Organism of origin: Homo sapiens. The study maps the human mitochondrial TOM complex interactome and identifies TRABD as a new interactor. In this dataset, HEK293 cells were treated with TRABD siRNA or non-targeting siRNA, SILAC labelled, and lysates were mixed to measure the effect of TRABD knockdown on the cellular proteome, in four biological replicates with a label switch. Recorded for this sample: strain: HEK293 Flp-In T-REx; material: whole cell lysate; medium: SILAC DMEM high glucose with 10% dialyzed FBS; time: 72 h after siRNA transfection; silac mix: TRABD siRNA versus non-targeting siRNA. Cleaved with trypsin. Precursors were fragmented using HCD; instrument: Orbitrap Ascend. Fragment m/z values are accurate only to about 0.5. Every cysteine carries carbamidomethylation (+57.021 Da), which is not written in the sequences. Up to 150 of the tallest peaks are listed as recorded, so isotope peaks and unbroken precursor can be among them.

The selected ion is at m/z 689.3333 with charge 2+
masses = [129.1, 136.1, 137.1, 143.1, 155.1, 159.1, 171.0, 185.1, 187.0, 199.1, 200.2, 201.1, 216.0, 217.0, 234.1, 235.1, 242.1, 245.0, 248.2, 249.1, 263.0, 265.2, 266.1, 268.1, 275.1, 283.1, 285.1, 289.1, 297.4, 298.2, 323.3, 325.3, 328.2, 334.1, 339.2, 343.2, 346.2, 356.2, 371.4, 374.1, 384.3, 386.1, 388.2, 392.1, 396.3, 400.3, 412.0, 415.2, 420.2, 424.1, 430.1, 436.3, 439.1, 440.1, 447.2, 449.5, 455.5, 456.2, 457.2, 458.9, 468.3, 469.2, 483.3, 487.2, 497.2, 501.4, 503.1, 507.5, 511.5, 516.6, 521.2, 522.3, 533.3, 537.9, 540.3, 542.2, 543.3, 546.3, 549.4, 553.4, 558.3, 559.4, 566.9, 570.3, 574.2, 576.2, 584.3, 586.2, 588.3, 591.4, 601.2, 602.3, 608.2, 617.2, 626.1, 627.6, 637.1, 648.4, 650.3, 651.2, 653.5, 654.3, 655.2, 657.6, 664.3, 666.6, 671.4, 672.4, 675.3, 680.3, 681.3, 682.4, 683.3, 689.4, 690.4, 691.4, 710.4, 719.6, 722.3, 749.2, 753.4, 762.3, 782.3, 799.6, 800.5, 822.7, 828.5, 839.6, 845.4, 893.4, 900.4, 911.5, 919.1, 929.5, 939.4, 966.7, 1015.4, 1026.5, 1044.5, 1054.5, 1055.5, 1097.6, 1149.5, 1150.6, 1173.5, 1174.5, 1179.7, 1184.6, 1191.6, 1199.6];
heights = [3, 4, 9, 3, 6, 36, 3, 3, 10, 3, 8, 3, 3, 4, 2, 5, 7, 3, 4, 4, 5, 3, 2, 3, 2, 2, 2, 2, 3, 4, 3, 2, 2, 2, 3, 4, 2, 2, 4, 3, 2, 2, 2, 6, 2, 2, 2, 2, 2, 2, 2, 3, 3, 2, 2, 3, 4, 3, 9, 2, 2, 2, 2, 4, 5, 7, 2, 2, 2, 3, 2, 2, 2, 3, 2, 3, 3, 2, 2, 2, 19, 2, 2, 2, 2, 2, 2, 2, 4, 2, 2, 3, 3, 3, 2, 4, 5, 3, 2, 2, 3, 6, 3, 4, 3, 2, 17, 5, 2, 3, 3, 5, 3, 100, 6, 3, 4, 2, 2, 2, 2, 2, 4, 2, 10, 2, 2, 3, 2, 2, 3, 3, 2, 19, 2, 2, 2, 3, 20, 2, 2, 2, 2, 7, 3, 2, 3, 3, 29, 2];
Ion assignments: y1 +K(+8.01) 155.1; y2 +S 242.1; y3 +T 343.2; y4 +N 457.2; y5 +T 558.3; y6 +L 671.4; y7 +E 800.5; y8 +E 929.5; y9 +D 1044.5; y10 +F 1191.6; b2 +SV 187.0; b3 +F 334.1; y1-H2O 137.1; y5-H2O 540.3; y9-H2O 1026.5; y10-H2O 1173.5; a2 159.1; precursor-H2O++ 680.3; y5 isotope 559.4; y6 isotope 672.4
Suggested sequence: SVFDEELTNTSK(+8.01)
Chance of being right: 0.99
PTMs: a heavy SILAC label on K12
Calculated mass: 1376.6551 Da
Precursor error: -2.2 ppm
Matched intensity: 31%
Backbone bonds with an ion: 10 of 11
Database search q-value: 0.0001
Protein's organism: Homo sapiens
Stretches of unproven order: S1-V2